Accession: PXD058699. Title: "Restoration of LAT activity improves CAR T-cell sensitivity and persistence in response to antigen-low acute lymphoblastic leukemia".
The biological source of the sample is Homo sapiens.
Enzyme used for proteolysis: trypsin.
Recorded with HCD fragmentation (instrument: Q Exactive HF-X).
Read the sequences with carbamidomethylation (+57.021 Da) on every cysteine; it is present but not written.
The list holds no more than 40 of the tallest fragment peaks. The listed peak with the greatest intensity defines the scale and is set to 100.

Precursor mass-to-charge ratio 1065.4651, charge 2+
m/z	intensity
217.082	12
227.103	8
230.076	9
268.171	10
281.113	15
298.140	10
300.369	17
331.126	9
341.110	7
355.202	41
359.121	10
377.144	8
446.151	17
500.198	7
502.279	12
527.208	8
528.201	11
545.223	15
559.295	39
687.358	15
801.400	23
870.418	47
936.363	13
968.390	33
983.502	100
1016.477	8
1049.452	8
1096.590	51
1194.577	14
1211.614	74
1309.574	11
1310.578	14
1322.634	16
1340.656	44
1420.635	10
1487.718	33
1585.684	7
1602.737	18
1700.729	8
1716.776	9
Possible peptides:
1. VSENDFEDLLS[Phospho]NQGFSSR[Label:13C(6)]: very strong
Mods: phosphorylation on S11 and a heavy SILAC label on R18
Molecular formula: C80[13C]6H131N24O37P
Theoretical neutral mass: 2128.9046 Da
Matched intensity: 92%
Backbone bonds with an ion: 12 of 17
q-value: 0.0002
Organism: Homo sapiens
Peak labels:
217.082	12	int. SE
227.103	8	?
230.076	9	int. ND
268.171	10	y2
281.113	15	?
298.140	10	b3-H2O
300.369	17	?
331.126	9	int. SEN
341.110	7	int. END-H2O
355.202	41	y3
359.121	10	int. END
377.144	8	int. NDF
446.151	17	int. SEND
500.198	7	?
502.279	12	y4
527.208	8	b5-H2O
528.201	11	b5-NH3
545.223	15	b5
559.295	39	y5
687.358	15	y6
801.400	23	y7
870.418	47	y8-H3PO4
936.363	13	b8
968.390	33	y8
983.502	100	y9-H3PO4
1016.477	8	precursor-H3PO4(2+)
1049.452	8	b9
1096.590	51	y10-H3PO4
1194.577	14	y10
1211.614	74	y11-H3PO4
1309.574	11	y11
1310.578	14	y11 M+1
1322.634	16	?
1340.656	44	y12-H3PO4
1420.635	10	y12-H2O
1487.718	33	y13-H3PO4
1585.684	7	y13
1602.737	18	y14-H3PO4
1700.729	8	y14
1716.776	9	y15-H3PO4